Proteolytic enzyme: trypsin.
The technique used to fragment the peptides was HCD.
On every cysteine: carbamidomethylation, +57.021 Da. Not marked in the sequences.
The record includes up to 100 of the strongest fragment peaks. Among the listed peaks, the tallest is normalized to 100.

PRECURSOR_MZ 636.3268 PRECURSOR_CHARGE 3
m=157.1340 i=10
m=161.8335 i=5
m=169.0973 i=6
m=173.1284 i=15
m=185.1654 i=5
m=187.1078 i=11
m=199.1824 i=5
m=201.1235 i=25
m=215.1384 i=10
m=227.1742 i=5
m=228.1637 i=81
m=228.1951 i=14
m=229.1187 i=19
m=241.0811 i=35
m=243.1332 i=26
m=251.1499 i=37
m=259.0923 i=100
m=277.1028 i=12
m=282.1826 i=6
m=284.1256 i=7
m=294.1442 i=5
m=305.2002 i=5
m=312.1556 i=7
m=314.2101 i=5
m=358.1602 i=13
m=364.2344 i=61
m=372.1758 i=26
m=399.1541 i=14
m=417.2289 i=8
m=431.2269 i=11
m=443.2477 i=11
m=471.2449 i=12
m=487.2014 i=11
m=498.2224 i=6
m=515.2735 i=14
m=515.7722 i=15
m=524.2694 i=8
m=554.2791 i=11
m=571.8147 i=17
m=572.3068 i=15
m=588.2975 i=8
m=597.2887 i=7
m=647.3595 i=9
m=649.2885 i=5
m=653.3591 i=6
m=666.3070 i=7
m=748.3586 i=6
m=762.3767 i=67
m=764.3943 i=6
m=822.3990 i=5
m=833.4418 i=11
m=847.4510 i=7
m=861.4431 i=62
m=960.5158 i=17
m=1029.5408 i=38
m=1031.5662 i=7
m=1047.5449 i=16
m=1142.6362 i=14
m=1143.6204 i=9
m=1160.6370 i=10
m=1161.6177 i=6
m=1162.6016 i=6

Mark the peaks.
277.1028: y2 +EE | 251.1499: b2 +LH | 364.2344: b3 +L | 762.3767: b7 | 861.4431: b8 +V | 431.2269: b8++ | 960.5158: b9 +V | 1047.5449: b10 +S | 1160.6370: b11 +I | 259.0923: y2-H2O | 358.1602: y3-H2O | 487.2014: y4-H2O | 1029.5408: b10-H2O | 515.2735: b10-H2O++ | 571.8147: b11-H2O++ | 169.0973: int(PA) | 173.1284: int(SI-CO) | 187.1078: int(VS) | 199.1824: int(II-CO) | 201.1235: int(SI) | 215.1384: int(IE-CO) | 227.1742: int(II) | 229.1187: int(EV) | 243.1332: int(IE) | 282.1826: int(LPA) | 284.1256: int(PAD) | 372.1758: int(IEE) | 443.2477: int(SIIE) | 471.2449: int(IEEV) | 498.2224: int(PADDV) | 597.2887: int(PADDVV) | 515.7722: b10-H2O++ iso1

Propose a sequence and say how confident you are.
LHLPADDVVSIIEEVEE (very strong)

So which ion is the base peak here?
At m/z 259.0923 the ion is y2-H2O, which denotes the last 2 residues (EE), charge 1+ after loss of water.

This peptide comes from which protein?
Neurosecretory protein VGF (VGF, O15240), residues 462 to 478.

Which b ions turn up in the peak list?
b2, b3, b7, b8, b9, b10 and b11.